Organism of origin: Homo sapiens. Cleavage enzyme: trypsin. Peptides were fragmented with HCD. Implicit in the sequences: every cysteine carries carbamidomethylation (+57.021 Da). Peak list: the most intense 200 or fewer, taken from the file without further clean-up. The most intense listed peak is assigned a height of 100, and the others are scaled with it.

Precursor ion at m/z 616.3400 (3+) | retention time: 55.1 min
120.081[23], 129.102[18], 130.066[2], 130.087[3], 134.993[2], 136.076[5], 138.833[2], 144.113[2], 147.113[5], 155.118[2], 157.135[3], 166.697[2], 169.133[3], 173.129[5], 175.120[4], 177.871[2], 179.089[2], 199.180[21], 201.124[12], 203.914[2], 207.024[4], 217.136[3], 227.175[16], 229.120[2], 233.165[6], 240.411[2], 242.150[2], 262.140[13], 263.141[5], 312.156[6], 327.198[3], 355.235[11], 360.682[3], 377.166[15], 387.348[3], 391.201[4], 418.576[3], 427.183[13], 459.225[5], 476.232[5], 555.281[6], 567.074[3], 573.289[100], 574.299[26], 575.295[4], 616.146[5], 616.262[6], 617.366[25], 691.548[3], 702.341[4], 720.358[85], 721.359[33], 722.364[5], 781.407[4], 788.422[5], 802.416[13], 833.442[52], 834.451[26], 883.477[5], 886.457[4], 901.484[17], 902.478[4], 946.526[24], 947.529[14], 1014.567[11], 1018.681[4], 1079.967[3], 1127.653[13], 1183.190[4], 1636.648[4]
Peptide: MKDLSLGGVLLFPVDDK
How sure: almost certain, 99%
Chemical formula: C84H139N19O25S
Calculated mass: 1845.9910 Da
Precursor error: +3.9 ppm
Intensity explained: 77%
Bond coverage: 9 of 16
Protein's organism: Homo sapiens
Precursor neutral mass: 1845.998 Da
Order not shown by the fragments: M1-G8
Assignments: 120.08 [imm F], 129.10 [y1-H2O], 130.09 [y1-NH3], 147.11 [y1], 173.13 [internal-LS-CO], 199.18 [internal-LL-CO], 201.12 [internal-LS], 227.18 [internal-LL], 229.12 [internal-DL], 262.14 [y2], 263.14 [y2 M+1], 312.16 [internal-PVD], 360.68 [y6++], 377.17 [y3], 427.18 [internal-PVDD], 459.23 [internal-FPVD], 476.23 [y4], 555.28 [y5-H2O], 573.29 [y5], 702.34 [y6-H2O], 720.36 [y6], 721.36 [y6 M+1], 722.36 [y6 M+2], 802.42 [b8], 833.44 [y7], 834.45 [y7 M+1], 883.48 [b9-H2O], 901.48 [b9], 946.53 [y8], 947.53 [y8 M+1], 1014.57 [b10], 1127.65 [b11]